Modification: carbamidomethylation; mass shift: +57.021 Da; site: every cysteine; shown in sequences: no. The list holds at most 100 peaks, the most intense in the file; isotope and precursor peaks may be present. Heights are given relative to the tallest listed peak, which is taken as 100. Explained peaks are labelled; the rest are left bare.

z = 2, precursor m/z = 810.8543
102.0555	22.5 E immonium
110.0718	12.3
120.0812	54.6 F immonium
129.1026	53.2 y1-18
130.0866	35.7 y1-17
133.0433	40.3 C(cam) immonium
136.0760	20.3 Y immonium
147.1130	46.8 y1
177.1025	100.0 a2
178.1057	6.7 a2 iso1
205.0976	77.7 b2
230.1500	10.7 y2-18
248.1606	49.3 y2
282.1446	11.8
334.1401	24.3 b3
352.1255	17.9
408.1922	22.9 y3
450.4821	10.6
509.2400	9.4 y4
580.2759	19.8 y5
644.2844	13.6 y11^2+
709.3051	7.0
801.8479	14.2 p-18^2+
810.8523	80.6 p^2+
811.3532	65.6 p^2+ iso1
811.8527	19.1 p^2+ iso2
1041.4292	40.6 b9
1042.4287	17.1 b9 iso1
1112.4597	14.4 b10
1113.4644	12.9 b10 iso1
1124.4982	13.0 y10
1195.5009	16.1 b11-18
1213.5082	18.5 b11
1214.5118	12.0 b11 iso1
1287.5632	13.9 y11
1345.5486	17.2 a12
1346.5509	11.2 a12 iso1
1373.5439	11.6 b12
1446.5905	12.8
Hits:
1. GFEYSERGDATCTK [99%]
Modified residues: only the fixed ones | Monoisotopic mass: 1619.6886 Da | Bond coverage: 8 of 13 | Protein: Complement factor H (CFH, F7E3H8) | Location: 248-261 | Protein's organism: Equus caballus | Observed mass: 1619.694 Da | Order taken from the database: G1-F2, S5-D9

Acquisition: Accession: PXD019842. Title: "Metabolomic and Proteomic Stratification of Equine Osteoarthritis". Sample organism: Equus caballus. Experimental condition: material: synovial fluid; extract: ProteoMiner depleted. The proteins underwent trypsin digestion. The instrument in this experiment was Q Exactive.